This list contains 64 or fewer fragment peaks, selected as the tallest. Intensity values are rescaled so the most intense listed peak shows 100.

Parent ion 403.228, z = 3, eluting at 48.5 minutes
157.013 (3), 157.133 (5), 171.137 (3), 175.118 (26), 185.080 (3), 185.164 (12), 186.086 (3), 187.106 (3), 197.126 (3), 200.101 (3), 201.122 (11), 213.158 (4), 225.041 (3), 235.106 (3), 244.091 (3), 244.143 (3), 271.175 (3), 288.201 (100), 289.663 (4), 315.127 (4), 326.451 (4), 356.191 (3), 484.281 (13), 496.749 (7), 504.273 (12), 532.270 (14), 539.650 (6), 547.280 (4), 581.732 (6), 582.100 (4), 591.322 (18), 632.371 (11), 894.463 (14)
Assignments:
  175.12 y(1)
  288.20 y(2)
  894.46 y(7)
  504.27 y(8)²⁺
  201.12 b(2)
  271.18 y(2)-NH3
  244.09 int. DQ
Putative peptide: VTLDQSYLLR
ID confidence: high
Other contenders: none in contention
Elemental formula: C54H90N14O17
Calculated mass: 1206.6608 Da
Matched intensity: 53%
Bond coverage: 4 of 9
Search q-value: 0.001
Protein's organism: Mus musculus
Measured neutral mass: 1206.662 Da

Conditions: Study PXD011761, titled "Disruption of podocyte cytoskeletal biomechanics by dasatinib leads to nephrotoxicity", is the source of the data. Species sampled: Mus musculus. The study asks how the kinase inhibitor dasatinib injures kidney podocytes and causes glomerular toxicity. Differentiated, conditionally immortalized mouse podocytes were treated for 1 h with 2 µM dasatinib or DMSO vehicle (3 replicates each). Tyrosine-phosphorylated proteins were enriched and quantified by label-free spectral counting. Recorded for this sample: strain: conditionally immortalized mouse podocyte line; material: differentiated podocytes (cultured cells); treatment: dasatinib; dose: 2 µM; time: 1 h treatment; extract: phosphotyrosine immunoprecipitation, in-gel trypsin digest. The digest was prepared with trypsin. Instrument for these spectra: Q Exactive.